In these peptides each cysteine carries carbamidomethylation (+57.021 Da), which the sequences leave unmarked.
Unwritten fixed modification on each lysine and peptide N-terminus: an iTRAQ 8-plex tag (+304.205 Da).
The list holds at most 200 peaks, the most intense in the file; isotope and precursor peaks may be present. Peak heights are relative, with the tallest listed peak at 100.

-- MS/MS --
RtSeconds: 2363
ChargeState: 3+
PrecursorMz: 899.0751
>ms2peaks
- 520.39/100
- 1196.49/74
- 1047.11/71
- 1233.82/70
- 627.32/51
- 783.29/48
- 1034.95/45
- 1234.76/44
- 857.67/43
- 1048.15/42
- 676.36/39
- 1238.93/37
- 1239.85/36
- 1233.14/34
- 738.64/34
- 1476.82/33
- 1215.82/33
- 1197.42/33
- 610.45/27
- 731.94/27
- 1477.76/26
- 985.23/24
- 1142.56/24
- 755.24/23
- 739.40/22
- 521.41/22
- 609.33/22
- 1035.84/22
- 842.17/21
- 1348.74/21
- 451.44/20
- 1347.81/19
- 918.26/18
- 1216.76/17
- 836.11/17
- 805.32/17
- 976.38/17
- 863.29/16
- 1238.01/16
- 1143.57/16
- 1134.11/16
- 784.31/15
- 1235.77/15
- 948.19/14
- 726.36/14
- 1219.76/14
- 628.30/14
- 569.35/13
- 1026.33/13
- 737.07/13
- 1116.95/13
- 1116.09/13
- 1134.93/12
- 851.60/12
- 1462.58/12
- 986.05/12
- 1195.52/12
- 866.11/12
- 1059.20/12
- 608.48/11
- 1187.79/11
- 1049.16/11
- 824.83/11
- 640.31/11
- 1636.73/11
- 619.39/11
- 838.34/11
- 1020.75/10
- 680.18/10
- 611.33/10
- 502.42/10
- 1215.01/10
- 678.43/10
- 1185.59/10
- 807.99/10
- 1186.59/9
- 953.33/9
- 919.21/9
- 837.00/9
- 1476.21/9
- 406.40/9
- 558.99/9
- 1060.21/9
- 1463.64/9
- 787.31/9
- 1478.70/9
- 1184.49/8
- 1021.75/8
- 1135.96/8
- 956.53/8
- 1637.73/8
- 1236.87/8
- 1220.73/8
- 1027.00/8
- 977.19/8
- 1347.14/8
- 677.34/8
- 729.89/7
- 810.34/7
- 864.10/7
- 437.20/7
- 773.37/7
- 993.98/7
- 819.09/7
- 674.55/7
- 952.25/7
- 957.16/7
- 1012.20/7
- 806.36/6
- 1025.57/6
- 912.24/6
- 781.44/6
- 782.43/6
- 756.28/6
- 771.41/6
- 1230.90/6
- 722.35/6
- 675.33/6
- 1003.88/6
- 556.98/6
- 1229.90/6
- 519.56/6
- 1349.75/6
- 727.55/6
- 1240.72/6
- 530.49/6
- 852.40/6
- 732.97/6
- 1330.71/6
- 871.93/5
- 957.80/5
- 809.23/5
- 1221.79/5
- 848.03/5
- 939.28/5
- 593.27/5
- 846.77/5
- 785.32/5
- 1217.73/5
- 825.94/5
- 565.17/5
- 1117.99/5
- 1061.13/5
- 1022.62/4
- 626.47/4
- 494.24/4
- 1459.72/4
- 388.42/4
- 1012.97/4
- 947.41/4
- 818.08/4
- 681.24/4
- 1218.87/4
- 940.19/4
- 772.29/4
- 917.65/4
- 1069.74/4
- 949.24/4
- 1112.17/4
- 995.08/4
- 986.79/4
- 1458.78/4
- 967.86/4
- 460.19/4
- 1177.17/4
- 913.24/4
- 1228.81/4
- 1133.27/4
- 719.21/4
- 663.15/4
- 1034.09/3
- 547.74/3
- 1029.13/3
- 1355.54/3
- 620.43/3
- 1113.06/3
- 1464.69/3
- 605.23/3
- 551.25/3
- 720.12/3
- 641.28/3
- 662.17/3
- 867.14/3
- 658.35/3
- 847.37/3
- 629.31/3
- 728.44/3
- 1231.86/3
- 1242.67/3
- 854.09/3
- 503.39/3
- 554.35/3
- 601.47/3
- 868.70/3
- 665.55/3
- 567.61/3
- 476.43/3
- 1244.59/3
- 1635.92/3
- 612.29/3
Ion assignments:
* 1059.20 = y(6)
* 1462.58 = y(9)
* 731.94 = y(9)++
* 824.83 = y(11)++
* 569.35 = b(2)
* 640.31 = b(3)
* 755.24 = b(4)
* 918.26 = b(5)
* 738.64 = b(10)++
* 1636.73 = b(11)
* 641.28 = b(3) iso1
* 756.28 = b(4) iso1
* 919.21 = b(5) iso1
* 1060.21 = y(6) iso1
* 1463.64 = y(9) iso1
* 1637.73 = b(11) iso1
Likeliest peptide: TYADYESVNECM[Dioxidation]EGVCK, probability 85%
Modifications: dioxidation on M12
Molecular formula: C98[13C]14H175N27[15N]2O41S3
Theoretical neutral mass: 2694.2073 Da
Precursor mass error: -1.4 ppm
Cleavages seen: 8 of 16
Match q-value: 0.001
Protein: Enhancer of rudimentary homolog (Erh, A0A8I6GLN9)
Position in protein: 37-53
Precursor neutral mass: 2694.203 Da
Order taken from the database: T1-Y2, S7-V8, N9-E10, M12-K17

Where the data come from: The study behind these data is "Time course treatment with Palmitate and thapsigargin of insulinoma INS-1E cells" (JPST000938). Species of origin: Rattus rattus. For digestion, trypsin was used. Fragmentation: CID; instrument: LTQ Orbitrap Velos. Expect fragment mass errors of up to 0.5 m/z.